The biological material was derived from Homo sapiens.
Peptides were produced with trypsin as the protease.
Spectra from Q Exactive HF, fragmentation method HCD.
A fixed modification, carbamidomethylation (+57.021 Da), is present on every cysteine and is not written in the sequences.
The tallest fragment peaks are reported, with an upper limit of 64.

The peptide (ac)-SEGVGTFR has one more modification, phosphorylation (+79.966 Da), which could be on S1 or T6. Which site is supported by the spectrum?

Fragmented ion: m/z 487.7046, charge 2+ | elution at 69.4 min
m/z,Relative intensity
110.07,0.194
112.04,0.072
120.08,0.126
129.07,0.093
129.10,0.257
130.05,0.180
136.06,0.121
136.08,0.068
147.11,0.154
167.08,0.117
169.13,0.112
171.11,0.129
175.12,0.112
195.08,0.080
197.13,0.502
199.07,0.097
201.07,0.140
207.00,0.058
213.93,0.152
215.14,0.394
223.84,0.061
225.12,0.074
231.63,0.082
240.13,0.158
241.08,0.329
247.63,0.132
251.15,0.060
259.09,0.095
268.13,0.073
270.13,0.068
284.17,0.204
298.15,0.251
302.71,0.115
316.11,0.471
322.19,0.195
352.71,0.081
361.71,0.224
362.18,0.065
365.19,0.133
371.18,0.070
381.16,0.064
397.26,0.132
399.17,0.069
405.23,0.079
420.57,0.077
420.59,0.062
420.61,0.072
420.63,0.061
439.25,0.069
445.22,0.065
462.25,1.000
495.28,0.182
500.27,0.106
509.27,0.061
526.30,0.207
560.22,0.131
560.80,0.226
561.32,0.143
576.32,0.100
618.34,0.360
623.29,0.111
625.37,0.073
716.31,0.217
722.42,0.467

Evidence: b1 at 130.05, b3 at 316.11 and y6 at 716.31. Fits T6. Does not fit S1. Localized to T6: (ac)-SEGVGT(ph)FR.

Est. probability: 99%
Assigned peaks:
175.12 y1
322.19 y2
560.22 y4
716.31 y6
130.05 b1
259.09 b2
316.11 b3
405.23 y3-H3PO4
462.25 y4-H3PO4
231.63 y4-H3PO4²⁺
561.32 y5-H3PO4
618.34 y6-H3PO4
241.08 b2-H2O
120.08 Imm-F